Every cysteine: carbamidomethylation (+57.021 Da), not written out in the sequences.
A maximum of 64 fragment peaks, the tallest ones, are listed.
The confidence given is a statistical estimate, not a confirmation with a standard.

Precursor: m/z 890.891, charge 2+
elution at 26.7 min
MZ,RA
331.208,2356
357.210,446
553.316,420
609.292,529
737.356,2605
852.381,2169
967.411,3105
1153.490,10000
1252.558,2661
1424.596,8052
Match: GGEIGDVWDDGAYDGVR (almost certain, 99%)
Molecular formula: C76H109N21O29; Monoisotopic mass: 1779.7700 Da; Explained intensity: 97%; Source protein: Thiohydroximate-O-sulfate sulfur/sulfate-lyase (nitrile-forming) NSP2 (NSP2, O49326); Protein positions: 9-25; Species: Arabidopsis thaliana; Measured neutral mass: 1779.767 Da
Peak annotations: y3 at 331.208 | y5 at 609.292 | y7 at 737.356 | y8 at 852.381 | y9 at 967.411 | y10 at 1153.490 | y11 at 1252.558 | y13 at 1424.596

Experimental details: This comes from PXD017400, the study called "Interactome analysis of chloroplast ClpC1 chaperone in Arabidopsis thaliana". Organism(s): Arabidopsis thaliana. The sample: material: rosette leaf, StrepTactin affinity eluate. The digest was prepared with trypsin. Instrument = Q Exactive.